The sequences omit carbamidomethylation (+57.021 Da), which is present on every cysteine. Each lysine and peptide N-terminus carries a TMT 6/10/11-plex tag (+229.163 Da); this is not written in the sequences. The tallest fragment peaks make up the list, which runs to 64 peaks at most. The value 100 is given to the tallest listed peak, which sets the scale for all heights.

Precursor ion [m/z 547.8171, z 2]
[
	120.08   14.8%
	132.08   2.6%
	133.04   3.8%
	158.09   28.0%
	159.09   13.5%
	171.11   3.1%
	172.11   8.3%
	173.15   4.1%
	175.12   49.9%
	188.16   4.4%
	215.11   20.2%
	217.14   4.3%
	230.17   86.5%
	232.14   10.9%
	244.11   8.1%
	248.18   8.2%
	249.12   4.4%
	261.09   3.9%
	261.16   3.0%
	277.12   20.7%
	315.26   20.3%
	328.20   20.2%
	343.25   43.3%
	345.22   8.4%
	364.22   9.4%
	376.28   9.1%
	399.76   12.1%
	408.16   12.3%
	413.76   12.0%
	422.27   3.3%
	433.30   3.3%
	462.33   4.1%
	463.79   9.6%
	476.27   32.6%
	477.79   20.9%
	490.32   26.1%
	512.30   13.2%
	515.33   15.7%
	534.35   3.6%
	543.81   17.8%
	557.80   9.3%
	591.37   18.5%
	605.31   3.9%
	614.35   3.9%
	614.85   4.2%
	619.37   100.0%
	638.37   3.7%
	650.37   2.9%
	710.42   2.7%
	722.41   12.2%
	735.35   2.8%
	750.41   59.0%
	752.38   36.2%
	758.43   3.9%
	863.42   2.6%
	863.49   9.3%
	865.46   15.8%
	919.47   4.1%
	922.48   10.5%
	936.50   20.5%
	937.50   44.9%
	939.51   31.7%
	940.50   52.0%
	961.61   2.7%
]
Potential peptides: {"LFEMLGR": "very strong"}
Chemical formula: C47[13C]4H84N11[15N]O12S
Monoisotopic mass: 1093.6157 Da
Mass error: +3.6 ppm
Explained intensity: 62%
Bond coverage: 6 of 6
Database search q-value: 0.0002
Organism: Homo sapiens
Precursor neutral mass: 1093.620 Da
Peak assignments:
[
	120.08   14.8% (F immonium)
	132.08   2.6% (?)
	133.04   3.8% (?)
	158.09   28.0% (y1-NH3)
	159.09   13.5% (?)
	171.11   3.1% (internal-LG)
	172.11   8.3% (?)
	173.15   4.1% (?)
	175.12   49.9% (y1)
	188.16   4.4% (?)
	215.11   20.2% (y2-NH3)
	217.14   4.3% (?)
	230.17   86.5% (whole tag)
	232.14   10.9% (y2)
	244.11   8.1% (?)
	248.18   8.2% (?)
	249.12   4.4% (internal-FE-CO)
	261.09   3.9% (internal-EM)
	261.16   3.0% (?)
	277.12   20.7% (internal-FE)
	315.26   20.3% (a1)
	328.20   20.2% (y3-NH3)
	343.25   43.3% (b1)
	345.22   8.4% (y3)
	364.22   9.4% (?)
	376.28   9.1% (?)
	399.76   12.1% (?)
	408.16   12.3% (internal-FEM)
	413.76   12.0% (?)
	422.27   3.3% (?)
	433.30   3.3% (?)
	462.33   4.1% (a2)
	463.79   9.6% (?)
	476.27   32.6% (y4)
	477.79   20.9% (?)
	490.32   26.1% (b2)
	512.30   13.2% (?)
	515.33   15.7% (?)
	534.35   3.6% (?)
	543.81   17.8% (?)
	557.80   9.3% (?)
	591.37   18.5% (a3)
	605.31   3.9% (y5)
	614.35   3.9% (?)
	614.85   4.2% (?)
	619.37   100.0% (b3)
	638.37   3.7% (?)
	650.37   2.9% (?)
	710.42   2.7% (?)
	722.41   12.2% (a4)
	735.35   2.8% (y6-NH3)
	750.41   59.0% (b4)
	752.38   36.2% (y6)
	758.43   3.9% (?)
	863.42   2.6% (?)
	863.49   9.3% (b5)
	865.46   15.8% (?)
	919.47   4.1% (?)
	922.48   10.5% (?)
	936.50   20.5% (?)
	937.50   44.9% (?)
	939.51   31.7% (?)
	940.50   52.0% (?)
	961.61   2.7% (?)
]

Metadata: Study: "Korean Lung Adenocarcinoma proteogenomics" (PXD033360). Sample species: Homo sapiens. Sample details: material: lung tissue; clinical group: never-smoker lung adenocarcinoma without EGFR or ALK alteration; extract: tryptic peptides, high-pH reversed-phase fraction, global proteome; fraction: 24. The digestion used trypsin. How were the spectra acquired? On Q Exactive, using HCD.